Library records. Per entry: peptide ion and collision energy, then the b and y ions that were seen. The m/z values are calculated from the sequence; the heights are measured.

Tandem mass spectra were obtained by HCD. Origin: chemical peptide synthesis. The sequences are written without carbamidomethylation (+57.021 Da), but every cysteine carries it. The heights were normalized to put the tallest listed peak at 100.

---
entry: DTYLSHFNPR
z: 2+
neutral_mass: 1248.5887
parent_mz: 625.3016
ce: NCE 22
Mz: [175.119,217.082,272.172,335.675,379.191,380.145,386.215,435.733,493.229,517.264,533.283,567.788,580.261,670.342,717.320,757.374,864.389,870.458,978.432,1033.521]
I: [3,11,31,6,14,50,26,29,23,68,38,66,16,60,15,100,14,27,17,8]
annotation: ["y1","b2","y2","y5^2+","y6^2+","b3","y3","y7^2+","b4","y8^2+","y4","y9^2+","b5","y5","b6","y6","b7","y7","b8","y8"]

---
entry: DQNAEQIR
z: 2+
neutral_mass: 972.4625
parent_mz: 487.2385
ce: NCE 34
Mz: [175.119,244.093,288.203,358.136,416.262,429.173,545.304,616.341,730.384]
I: [36,37,15,9,29,4,37,43,100]
annotation: ["y1","b2","y2","b3","y3","b4","y4","y5","y6"]

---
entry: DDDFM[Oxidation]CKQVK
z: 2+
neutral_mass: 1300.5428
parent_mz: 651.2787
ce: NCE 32
Mz: [147.113,231.061,246.181,331.686,346.088,374.240,405.204,464.662,478.738,493.157,502.335,528.692,536.252,593.765,640.192,662.365,800.223,809.401,928.318,956.469,1056.376,1071.496,1155.445]
I: [72,51,38,1,100,22,14,2,55,19,17,4,55,27,11,46,4,26,5,9,14,6,7]
annotation: ["y1","b2","y2","y5^2+","b3","y3","y6^2+","b7^2+","y7^2+","b4","y4","b8^2+","y8^2+","y9^2+","b5","y5","b6","y6","b7","y7","b8","y8","b9"]

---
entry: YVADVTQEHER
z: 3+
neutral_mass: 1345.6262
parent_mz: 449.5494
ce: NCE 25
Mz: [175.119,263.139,304.162,349.664,400.188,441.220,449.723,507.236,542.755,570.263,592.289,698.322,799.369,898.438,1013.465]
I: [5,14,4,1,14,10,24,14,100,10,15,13,21,3,2]
annotation: ["y1","b2","y2","y5^2+","y6^2+","y3","y7^2+","y8^2+","y9^2+","y4","y10^2+","y5","y6","y7","y8"]

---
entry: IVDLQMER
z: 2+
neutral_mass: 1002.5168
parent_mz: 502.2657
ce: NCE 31
Mz: [175.119,213.160,304.162,328.187,338.676,435.202,563.261,676.345,700.370,791.372,890.440]
I: [13,19,2,13,2,8,13,19,2,100,22]
annotation: ["y1","b2","y2","b3","y5^2+","y3","y4","y5","b6","y6","y7"]

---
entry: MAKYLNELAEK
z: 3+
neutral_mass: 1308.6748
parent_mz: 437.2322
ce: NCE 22
Mz: [147.113,203.085,230.642,276.155,347.193,352.185,361.189,425.710,460.277,494.243,554.306,589.319,589.824,607.327,703.362,721.370,816.446,850.413,979.509]
I: [6,5,2,3,20,2,4,7,16,1,25,12,100,3,6,2,3,6,10]
annotation: ["y1","b2","y4^2+","y2","y3","y6^2+","b6^2+","b7^2+","y4","b4","y9^2+","y5","y10^2+","b5","y6","b6","y7","b7","y8"]

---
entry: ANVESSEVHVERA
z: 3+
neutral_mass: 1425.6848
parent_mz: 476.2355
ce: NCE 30
Mz: [186.087,246.156,285.156,306.167,355.701,375.199,420.222,463.738,474.267,507.254,571.775,611.326,621.310,710.394,839.437,926.469,1013.501,1142.544]
I: [78,3,11,16,13,14,8,22,29,100,64,50,37,18,8,7,15,6]
annotation: ["b2","y2","b3","y5^2+","y6^2+","y3","y7^2+","y8^2+","y4","y9^2+","y10^2+","y5","y11^2+","y6","y7","y8","y9","y10"]